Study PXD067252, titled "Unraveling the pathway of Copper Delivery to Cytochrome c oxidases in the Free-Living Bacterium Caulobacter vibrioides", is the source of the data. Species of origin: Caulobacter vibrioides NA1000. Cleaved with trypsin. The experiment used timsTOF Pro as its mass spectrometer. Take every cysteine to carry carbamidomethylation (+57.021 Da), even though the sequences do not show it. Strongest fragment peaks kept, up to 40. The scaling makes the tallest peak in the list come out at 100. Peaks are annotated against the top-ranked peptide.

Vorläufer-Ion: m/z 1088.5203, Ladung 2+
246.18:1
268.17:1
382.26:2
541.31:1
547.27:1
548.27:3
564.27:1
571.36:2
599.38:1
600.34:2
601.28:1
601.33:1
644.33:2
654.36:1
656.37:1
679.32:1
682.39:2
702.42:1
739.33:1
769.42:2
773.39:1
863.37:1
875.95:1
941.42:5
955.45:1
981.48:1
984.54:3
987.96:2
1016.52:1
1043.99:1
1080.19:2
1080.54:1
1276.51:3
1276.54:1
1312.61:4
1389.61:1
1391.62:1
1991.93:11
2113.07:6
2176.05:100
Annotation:
y2 246.18
y5 547.27
y8 941.42
y11 1276.54
y12 1389.61
y18 1991.93
y18-NH3++ 987.96
y19-H2O++ 1043.99
b7-H2O 682.39
b8-H2O 769.42
precursor 2176.05
Potential peptides: {"ALPVAFTSLTM[Oxidation]SPHCGDEVK": "90%"}
PTMs: oxidation on M11
Formula: C94H150N24O31S2
Calculated monoisotopic mass: 2175.0340 Da
Error: -3.7 ppm
Share of listed intensity explained: 71%
Cleavages seen: 6 of 19
Organism: Caulobacter vibrioides
Measured neutral mass: 2175.026 Da